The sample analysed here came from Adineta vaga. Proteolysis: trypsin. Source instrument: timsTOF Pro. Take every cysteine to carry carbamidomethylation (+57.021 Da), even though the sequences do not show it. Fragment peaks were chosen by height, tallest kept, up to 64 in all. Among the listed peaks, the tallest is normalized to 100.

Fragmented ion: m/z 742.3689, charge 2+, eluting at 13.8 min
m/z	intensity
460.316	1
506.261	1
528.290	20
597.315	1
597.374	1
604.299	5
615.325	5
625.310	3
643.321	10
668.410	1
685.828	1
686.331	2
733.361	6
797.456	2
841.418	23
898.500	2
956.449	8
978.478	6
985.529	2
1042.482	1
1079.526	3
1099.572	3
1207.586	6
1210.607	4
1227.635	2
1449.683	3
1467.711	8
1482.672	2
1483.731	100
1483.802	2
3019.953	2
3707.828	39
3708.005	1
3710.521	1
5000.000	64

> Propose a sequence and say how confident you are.
IYGATHPTDPQQR
Est. probability: 99%

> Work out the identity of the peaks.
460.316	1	unknown
506.261	1	b5
528.290	20	y4
597.315	1	unknown
597.374	1	unknown
604.299	5	y11++
615.325	5	a6
625.310	3	b6-H2O
643.321	10	b6
668.410	1	unknown
685.828	1	y12++
686.331	2	y12++ M+1
733.361	6	p-H2O++
797.456	2	unknown
841.418	23	b8
898.500	2	unknown
956.449	8	b9
978.478	6	y8
985.529	2	unknown
1042.482	1	unknown
1079.526	3	y9
1099.572	3	unknown
1207.586	6	y11
1210.607	4	unknown
1227.635	2	unknown
1449.683	3	unknown
1467.711	8	unknown
1482.672	2	unknown
1483.731	100	p
1483.802	2	unknown
3019.953	2	unknown
3707.828	39	unknown
3708.005	1	unknown
3710.521	1	unknown
5000.000	64	unknown
Probably co-isolated: EEQNSTEAHLTVK [z=2] - 460.316 = y4, 597.374 = y5, 668.410 = y6, 797.456 = y7, 898.500 = y8, 985.529 = y9, 1099.572 = y10, 1227.635 = y11